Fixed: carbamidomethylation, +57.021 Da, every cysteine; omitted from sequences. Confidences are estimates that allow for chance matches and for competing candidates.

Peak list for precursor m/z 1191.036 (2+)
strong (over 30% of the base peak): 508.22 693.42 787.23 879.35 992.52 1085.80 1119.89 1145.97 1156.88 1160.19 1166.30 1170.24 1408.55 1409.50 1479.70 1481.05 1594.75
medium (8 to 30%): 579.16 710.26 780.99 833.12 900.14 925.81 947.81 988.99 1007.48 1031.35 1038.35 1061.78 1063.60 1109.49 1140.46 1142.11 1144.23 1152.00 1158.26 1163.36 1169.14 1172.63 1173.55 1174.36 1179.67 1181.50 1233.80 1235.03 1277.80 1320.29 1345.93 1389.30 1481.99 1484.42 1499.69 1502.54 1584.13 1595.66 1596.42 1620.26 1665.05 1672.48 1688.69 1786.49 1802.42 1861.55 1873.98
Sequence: GSLDDWIDASEEALWNAGFER
Conf.: secure
Mods: none; Bonds covered: 9 of 20; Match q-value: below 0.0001; Precursor neutral mass: 2380.057 Da; Order not shown by the fragments: G1-I7, S10-E12, G18-R21
Matched peaks: y7 879.35; y14 1594.75; y4 508.22; y6 693.42; y13 1479.70; y8 992.52; y12 1408.55; b7 787.23; y12 isotope 1409.50; b14 1502.54; b15 1688.69; y5 579.16; y9 1063.60; b17 1873.98; y14 isotope 1595.66

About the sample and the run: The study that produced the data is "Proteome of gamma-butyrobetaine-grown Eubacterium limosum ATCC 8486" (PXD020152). Species sampled: Eubacterium limosum. The sample: strain: ATCC 8486; genome: CP019962.1; material: cells; treatment: gamma-butyrobetaine as growth substrate; dose: 50 mM; medium: defined anaerobic low salt medium. Protein digestion was performed with trypsin. The spectra were recorded on Orbitrap Fusion. Fragments were measured at unit resolution, so match them within 0.5 m/z.